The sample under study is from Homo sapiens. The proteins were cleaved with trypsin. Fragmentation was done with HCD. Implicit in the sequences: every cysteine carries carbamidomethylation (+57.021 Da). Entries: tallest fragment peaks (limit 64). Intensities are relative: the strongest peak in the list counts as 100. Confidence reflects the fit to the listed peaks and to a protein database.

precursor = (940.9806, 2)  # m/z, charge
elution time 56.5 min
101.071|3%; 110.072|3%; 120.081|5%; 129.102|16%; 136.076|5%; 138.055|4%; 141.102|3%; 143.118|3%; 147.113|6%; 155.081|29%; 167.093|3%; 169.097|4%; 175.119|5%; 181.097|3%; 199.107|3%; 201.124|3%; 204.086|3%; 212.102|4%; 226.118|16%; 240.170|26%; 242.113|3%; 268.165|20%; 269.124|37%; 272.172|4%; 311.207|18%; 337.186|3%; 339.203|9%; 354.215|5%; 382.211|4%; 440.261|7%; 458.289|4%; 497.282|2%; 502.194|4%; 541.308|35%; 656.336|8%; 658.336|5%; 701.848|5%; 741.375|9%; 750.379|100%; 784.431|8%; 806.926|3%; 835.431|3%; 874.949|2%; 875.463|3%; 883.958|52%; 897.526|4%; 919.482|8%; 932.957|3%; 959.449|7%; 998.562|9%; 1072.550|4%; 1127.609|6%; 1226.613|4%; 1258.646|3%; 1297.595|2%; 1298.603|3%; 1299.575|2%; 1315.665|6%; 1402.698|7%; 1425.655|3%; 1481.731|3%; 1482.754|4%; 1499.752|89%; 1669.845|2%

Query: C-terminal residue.
Arginine, R.

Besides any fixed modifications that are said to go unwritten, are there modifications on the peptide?
Yes, carbamylation on the N-terminus.

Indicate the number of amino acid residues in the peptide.
18 residues.

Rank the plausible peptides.
(carb)-APGIPSGMETLKDTPAPR (0.99)

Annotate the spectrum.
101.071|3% [none]; 110.072|3% [none]; 120.081|5% [none]; 129.102|16% [none]; 136.076|5% [none]; 138.055|4% [none]; 141.102|3% [internal-PA-CO]; 143.118|3% [none]; 147.113|6% [none]; 155.081|29% [internal-PG]; 167.093|3% [none]; 169.097|4% [internal-PA]; 175.119|5% [y1]; 181.097|3% [internal-TP-H2O]; 199.107|3% [internal-TP]; 201.124|3% [none]; 204.086|3% [none]; 212.102|4% [b2]; 226.118|16% [none]; 240.170|26% [none]; 242.113|3% [internal-PSG]; 268.165|20% [internal-PGI]; 269.124|37% [b3]; 272.172|4% [y2]; 311.207|18% [none]; 337.186|3% [none]; 339.203|9% [none]; 354.215|5% [a4]; 382.211|4% [b4]; 440.261|7% [y4]; 458.289|4% [none]; 497.282|2% [none]; 502.194|4% [internal-PSGME]; 541.308|35% [y5]; 656.336|8% [y6]; 658.336|5% [y12(2+)]; 701.848|5% [y13(2+)]; 741.375|9% [y14-H2O(2+)]; 750.379|100% [y14(2+)]; 784.431|8% [y7]; 806.926|3% [y15(2+)]; 835.431|3% [y16(2+)]; 874.949|2% [y17-H2O(2+)]; 875.463|3% [none]; 883.958|52% [y17(2+)]; 897.526|4% [none]; 919.482|8% [none]; 932.957|3% [none]; 959.449|7% [none]; 998.562|9% [y9]; 1072.550|4% [none]; 1127.609|6% [y10]; 1226.613|4% [none]; 1258.646|3% [y11]; 1297.595|2% [none]; 1298.603|3% [none]; 1299.575|2% [none]; 1315.665|6% [y12]; 1402.698|7% [y13]; 1425.655|3% [none]; 1481.731|3% [y14-H2O]; 1482.754|4% [none]; 1499.752|89% [y14]; 1669.845|2% [y16]